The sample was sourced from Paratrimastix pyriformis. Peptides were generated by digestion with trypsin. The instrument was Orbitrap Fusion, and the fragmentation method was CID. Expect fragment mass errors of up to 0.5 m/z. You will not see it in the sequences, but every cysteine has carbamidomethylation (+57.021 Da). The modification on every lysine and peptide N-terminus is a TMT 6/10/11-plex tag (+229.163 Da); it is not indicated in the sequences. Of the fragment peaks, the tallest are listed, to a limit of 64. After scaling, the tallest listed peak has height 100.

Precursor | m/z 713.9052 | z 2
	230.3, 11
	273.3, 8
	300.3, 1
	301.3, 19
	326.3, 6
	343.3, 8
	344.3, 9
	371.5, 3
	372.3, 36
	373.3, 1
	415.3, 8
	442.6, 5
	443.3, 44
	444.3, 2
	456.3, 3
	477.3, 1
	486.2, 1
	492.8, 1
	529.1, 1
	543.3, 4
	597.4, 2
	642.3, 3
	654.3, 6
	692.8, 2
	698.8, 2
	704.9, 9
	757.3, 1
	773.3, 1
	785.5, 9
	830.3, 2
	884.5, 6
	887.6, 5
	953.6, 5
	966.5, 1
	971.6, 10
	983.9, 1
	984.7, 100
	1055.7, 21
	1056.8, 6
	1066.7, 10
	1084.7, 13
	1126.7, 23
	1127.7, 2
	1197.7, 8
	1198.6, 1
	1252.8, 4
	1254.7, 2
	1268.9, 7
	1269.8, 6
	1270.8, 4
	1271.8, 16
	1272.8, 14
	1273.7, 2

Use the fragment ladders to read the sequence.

The neutral mass is 1425.796 Da for the 2+ precursor at m/z 713.9052.

Stepping through the y ions from the C-terminus, beginning from water plus a proton (19.018):
y ion 343.3: +324.3 = a gap, left open
y ion 456.3: +113.0 = L/I
y ion 543.3: +87.0 = S
y ion 642.3: +99.0 = V
y ion 887.6: +245.3 = perhaps M + N (order unknown)
y ion 984.7: +97.1 = P
y ion 1055.7: +71.0 = A
y ion 1126.7: +71.0 = A
From the last y ion to the whole peptide (MH+): 300.1 = A with the terminal +229.16

b-ion series, N-terminus onward, starting at 1.007 (a proton):
b1 301.3: +300.3 = A with the terminal +229.16
b2 372.3: +71.0 = A
b3 443.3: +71.0 = A
b5 597.4: +154.1 = perhaps G + P (order unknown)
b6 654.3: +56.9 = G
b7 785.5: +131.2 = M
b8 884.5: +99.0 = V
b9 971.6: +87.1 = S
b10 1084.7: +113.1 = L/I
b12 1252.8: +168.1 = perhaps A + P (order unknown)
Step from the last b ion to MH+ less water: 156.0 = R

Between the cleavages of b 597.4 and y 887.6, by the precursor mass: 57.2 = G

What the steps support is AAAPGGMVSL[168.1 Da]R; they leave the rest open. I and L are not distinguished.

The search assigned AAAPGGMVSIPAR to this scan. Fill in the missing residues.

The gap of 168.1 is PA, calculated 168.090.
Peptide mass: 1425.797 Da (calculated).

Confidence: 99%
Peak annotations: y3 at 343.3 | y4 at 456.3 | y5 at 543.3 | y6 at 642.3 | y9 at 887.6 | y10 at 984.7 | y11 at 1055.7 | y12 at 1126.7 | b1 at 301.3 | b2 at 372.3 | b3 at 443.3 | b5 at 597.4 | b6 at 654.3 | b7 at 785.5 | b8 at 884.5 | b9 at 971.6 | b10 at 1084.7 | b12 at 1252.8 | y3-NH3 at 326.3 | y10-H2O at 966.5 | b9-H2O at 953.6 | b10-H2O at 1066.7 | a1 at 273.3 | a2 at 344.3 | a3 at 415.3 | parent-H2O^2 at 704.9 | b2 13C at 373.3 | b3 13C at 444.3 | y11 13C at 1056.8 | y12 13C at 1127.7